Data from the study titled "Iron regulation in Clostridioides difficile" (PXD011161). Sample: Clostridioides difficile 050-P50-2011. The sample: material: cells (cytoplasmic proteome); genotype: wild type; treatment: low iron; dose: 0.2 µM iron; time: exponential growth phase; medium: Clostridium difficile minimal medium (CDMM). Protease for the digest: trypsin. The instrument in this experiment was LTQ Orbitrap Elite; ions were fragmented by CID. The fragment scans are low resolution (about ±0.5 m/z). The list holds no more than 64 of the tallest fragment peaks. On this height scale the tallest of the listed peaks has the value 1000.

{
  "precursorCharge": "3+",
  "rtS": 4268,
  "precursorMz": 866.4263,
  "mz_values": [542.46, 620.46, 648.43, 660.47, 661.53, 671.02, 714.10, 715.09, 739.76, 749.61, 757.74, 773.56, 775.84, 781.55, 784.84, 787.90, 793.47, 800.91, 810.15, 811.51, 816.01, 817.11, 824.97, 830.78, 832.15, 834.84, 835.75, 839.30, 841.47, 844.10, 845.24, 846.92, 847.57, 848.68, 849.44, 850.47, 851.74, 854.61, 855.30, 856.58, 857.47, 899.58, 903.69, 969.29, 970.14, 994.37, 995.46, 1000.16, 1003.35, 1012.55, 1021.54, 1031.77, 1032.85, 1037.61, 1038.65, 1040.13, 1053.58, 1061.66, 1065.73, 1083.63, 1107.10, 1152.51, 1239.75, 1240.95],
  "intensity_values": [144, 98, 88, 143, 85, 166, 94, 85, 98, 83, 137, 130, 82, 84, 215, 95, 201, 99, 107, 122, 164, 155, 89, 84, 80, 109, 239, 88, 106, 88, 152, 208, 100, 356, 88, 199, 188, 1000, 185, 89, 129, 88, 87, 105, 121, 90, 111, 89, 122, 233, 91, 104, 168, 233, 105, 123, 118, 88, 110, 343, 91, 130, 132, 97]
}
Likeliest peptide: TVEQVNDLLASSTN[Deamidated]SYTLNLEER
Assignment confidence: fair
Neutral mass: 2596.257 Da
Peak labels: y(5)+ (660.47), y(11)++ or b(13)-H2O++ (671.02), y(6)+ (773.56), y(14)++ (793.47), b(8)+ (899.58), b(9)+ (1012.55), y(8)+ (1037.61), y(8)+ iso1 (1038.65), b(10)+ (1083.63), y(10)+ (1239.75), y(10)+ iso1 (1240.95)